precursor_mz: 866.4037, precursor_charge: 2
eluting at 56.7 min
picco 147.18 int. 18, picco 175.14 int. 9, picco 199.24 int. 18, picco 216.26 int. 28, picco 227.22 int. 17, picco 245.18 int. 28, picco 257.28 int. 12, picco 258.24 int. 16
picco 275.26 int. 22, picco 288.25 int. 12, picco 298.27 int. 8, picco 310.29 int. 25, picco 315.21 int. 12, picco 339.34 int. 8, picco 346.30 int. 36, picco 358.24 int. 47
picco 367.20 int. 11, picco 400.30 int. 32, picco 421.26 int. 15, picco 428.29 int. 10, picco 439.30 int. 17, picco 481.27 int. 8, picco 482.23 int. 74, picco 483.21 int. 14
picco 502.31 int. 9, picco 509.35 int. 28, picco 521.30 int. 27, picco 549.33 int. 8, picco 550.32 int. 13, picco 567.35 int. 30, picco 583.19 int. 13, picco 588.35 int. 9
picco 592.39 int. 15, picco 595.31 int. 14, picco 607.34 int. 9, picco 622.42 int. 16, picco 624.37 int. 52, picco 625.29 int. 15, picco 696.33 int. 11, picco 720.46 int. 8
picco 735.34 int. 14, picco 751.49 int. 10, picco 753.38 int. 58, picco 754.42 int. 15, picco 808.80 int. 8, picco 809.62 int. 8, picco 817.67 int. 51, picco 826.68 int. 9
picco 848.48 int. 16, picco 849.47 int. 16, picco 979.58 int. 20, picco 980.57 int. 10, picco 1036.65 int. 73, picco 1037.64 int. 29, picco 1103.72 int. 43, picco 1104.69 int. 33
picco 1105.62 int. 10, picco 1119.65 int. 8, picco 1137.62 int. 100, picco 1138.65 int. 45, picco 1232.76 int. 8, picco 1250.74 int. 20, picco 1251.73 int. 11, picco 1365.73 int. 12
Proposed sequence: SKC[+47.9847]DITGLLEGQEYK - strong
PTMs: trioxidation on C3
Chemical formula: C72H118N18O29S
Explained intensity: 57%
Source protein: Titin (TTN, Q8WZ42)
Protein's organism: Homo sapiens
Neutral mass: 1730.793 Da
Matched peaks: 147.18 -> y1; 199.24 -> b2-NH3; 216.26 -> b2; 310.29 -> y2; 339.34 -> a3; 367.20 -> b3; 421.26 -> y3-H2O; 439.30 -> y3; 482.23 -> b4; 483.21 -> b4 isotope; 549.33 -> y4-H2O; 550.32 -> y4-NH3; 567.35 -> y4; 595.31 -> b5; 607.34 -> y5-NH3; 624.37 -> y5; 625.29 -> y5 isotope; 696.33 -> b6; 735.34 -> b7-H2O; 753.38 -> y6 or b7; 848.48 -> b8-H2O or y7-H2O; 979.58 -> y8 or b9; 1036.65 -> y9; 1037.64 -> y9 isotope; 1119.65 -> y10-H2O; 1137.62 -> y10; 1138.65 -> y10 isotope; 1232.76 -> y11-H2O; 1250.74 -> y11; 1251.73 -> y11 isotope; 1365.73 -> y12

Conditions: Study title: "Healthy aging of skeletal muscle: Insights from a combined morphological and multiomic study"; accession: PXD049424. Sample origin: Homo sapiens. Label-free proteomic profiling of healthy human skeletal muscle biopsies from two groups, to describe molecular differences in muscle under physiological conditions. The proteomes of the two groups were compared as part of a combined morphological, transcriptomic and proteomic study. Conditions of this sample: material: skeletal muscle biopsy; clinical group: healthy (no neuromuscular disorder); extract: whole tissue protein lysate, tryptic digest. Cleaved with trypsin. Spectra from Orbitrap Fusion Lumos, fragmentation method HCD. Fragment masses are of low resolution, good to about 0.5 m/z.